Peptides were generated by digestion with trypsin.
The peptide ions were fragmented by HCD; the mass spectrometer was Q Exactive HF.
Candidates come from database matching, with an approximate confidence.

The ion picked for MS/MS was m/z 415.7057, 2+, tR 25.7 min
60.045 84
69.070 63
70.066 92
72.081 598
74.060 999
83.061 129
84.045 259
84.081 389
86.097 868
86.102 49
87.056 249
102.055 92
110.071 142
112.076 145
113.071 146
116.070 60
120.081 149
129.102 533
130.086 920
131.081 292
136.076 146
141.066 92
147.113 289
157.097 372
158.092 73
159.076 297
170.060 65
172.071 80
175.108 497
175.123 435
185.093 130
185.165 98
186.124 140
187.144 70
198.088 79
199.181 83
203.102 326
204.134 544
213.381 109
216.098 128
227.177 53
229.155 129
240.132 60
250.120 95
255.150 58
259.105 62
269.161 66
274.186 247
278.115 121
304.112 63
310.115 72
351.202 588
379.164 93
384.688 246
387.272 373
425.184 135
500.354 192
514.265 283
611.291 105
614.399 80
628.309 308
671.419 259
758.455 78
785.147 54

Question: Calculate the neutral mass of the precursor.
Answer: With 1.00728 as the proton mass, (m/z − 1.00728) × 2 = 829.397 Da.

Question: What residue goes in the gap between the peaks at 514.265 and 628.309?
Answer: The residue matching the gap of 114.044 is asparagine (N), residue mass 114.043.

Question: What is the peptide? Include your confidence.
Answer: TTNYFGK (firm)

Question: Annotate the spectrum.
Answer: 74.060 a1+ | 84.081 immonium K-NH3 | 87.056 immonium N | 120.081 immonium F | 129.102 y1-H2O+ | 130.086 y1-NH3+ | 136.076 immonium Y | 147.113 y1+ | 175.108 a2+ | 185.093 b2-H2O+ | 186.124 y2-H2O+ | 203.102 b2+ | 204.134 y2+ | 351.202 y3+ | 379.164 internal TNY | 425.184 internal NYF | 514.265 y4+ | 628.309 y5+